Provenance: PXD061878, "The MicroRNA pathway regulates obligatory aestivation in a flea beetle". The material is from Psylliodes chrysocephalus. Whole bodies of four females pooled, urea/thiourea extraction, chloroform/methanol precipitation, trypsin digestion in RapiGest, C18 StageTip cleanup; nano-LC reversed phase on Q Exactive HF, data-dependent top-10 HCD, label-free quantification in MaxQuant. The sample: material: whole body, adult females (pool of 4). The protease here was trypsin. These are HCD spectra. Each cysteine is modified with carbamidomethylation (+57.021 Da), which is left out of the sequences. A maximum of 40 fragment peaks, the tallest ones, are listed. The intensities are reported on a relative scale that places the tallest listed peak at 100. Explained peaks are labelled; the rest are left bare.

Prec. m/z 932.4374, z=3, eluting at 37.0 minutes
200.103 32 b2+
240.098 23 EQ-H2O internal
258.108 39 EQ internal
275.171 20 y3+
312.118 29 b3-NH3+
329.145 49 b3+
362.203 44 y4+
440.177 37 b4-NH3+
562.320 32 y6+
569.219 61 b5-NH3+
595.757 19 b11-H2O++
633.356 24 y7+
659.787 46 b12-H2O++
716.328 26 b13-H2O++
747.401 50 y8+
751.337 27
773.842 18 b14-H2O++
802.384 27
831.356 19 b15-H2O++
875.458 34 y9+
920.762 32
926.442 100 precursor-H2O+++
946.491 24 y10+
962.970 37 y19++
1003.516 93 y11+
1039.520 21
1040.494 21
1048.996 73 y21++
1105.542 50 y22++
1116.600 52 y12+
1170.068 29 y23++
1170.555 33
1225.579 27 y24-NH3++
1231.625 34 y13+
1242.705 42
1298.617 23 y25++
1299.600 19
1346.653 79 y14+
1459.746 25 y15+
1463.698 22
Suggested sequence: QAEQELGDAHEQLN[Deamidated]DLGAQNASLSGAK
Probability: 98%
Monoisotopic mass: 2794.3006 Da | Mass error: -3.6 ppm | Backbone bonds with an ion: 18 of 26 | Protein match: Myosin heavy chain, muscle (PSYICH_LOCUS1747, A0A9P0CBR1) | Protein's organism: Psylliodes chrysocephalus | Neutral mass: 2794.290 Da | Stretches of unproven order: Q1-A2, G7-D8, A9-Q12, S22-L23, G25-K27